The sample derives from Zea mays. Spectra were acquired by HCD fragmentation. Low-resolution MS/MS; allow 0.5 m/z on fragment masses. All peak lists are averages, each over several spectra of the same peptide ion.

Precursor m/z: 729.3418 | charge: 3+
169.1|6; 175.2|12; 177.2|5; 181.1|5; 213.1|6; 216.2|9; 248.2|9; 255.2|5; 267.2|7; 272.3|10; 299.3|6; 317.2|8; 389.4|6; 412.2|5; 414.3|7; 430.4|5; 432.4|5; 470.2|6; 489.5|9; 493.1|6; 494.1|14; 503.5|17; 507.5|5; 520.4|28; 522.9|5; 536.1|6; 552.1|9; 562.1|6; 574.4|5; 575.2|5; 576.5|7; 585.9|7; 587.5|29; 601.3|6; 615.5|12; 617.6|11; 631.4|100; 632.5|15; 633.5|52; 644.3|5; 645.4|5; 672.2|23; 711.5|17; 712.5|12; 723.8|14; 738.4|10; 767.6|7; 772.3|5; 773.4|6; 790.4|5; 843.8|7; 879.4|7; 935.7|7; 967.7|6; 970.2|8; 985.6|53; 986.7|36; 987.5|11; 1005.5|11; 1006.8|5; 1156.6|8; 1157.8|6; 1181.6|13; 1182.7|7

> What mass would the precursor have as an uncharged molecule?
With 1.00728 as the proton mass, (m/z − 1.00728) × 3 = 2185.004 Da.

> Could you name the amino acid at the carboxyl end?
K = lysine.

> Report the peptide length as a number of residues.
20 residues long.

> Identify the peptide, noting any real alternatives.
SQTLAHETHPVPDEHGSDTK (near certain)

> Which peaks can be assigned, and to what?
216.2 [b(2)+], 248.2 [y(2)+], 317.2 [b(3)+], 412.2 [b(4)-H2O+], 430.4 [b(4)+], 503.5 [b(9)++], 552.1 [b(10)++], 601.3 [b(11)++], 644.3 [y(6)+], 767.6 [b(7)+], 773.4 [y(7)+], 935.7 [y(17)++], 970.2 [b(18)++], 985.6 [y(9)+], 986.7 [y(9)+ isotope], 1005.5 [b(9)+], 1181.6 [y(11)+], 1182.7 [y(11)+ isotope]